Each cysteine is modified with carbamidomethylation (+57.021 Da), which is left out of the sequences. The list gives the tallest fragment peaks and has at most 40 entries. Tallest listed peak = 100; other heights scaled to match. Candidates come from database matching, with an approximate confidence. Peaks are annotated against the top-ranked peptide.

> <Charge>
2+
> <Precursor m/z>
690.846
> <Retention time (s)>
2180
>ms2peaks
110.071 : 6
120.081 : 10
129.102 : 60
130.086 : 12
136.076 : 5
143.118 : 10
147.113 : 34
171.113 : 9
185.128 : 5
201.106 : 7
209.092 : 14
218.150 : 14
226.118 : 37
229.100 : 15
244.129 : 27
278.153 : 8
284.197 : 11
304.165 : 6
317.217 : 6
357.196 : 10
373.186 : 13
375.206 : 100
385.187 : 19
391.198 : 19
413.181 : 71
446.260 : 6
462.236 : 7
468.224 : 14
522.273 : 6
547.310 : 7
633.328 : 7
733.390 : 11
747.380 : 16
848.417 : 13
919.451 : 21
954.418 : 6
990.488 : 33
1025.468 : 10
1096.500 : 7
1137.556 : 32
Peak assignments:
  147.113 y1 +K
  218.150 y2 +A
  317.217 y3 +V
  446.260 y4 +E
  547.310 y5 +T
  733.390 y6 +W
  848.417 y7 +D
  919.451 y8 +A
  990.488 y9 +A
  1137.556 y10 +F
  633.328 y11++ +K
  244.129 b2 +DK
  391.198 b3 +F
  462.236 b4 +A
  468.224 b8++
  129.102 y1-H2O
  130.086 y1-NH3
  226.118 b2-H2O
  373.186 b3-H2O
  143.118 int VA-CO
  171.113 int VA
  120.081 imm(F)
Match: DKFAADWTEVAK
Confidence: secure
Modified residues: none
Formula: C63H93N15O20
Theoretical neutral mass: 1379.6721 Da
Matched intensity: 56%
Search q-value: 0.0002
Source protein: non-specific serine/threonine protein kinase (PSYICH_LOCUS4557, A0A9P0CR31)
Protein positions: 2504-2515
Species: Psylliodes chrysocephalus

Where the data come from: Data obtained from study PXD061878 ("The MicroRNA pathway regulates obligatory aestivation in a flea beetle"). The sample analysed here came from Psylliodes chrysocephalus. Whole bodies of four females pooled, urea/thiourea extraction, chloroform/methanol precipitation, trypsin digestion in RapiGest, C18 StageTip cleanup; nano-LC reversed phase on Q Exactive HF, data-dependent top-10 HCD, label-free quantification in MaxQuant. The sample: material: whole body, adult females (pool of 4). Peptides were generated by digestion with trypsin. Fragmentation was done with HCD.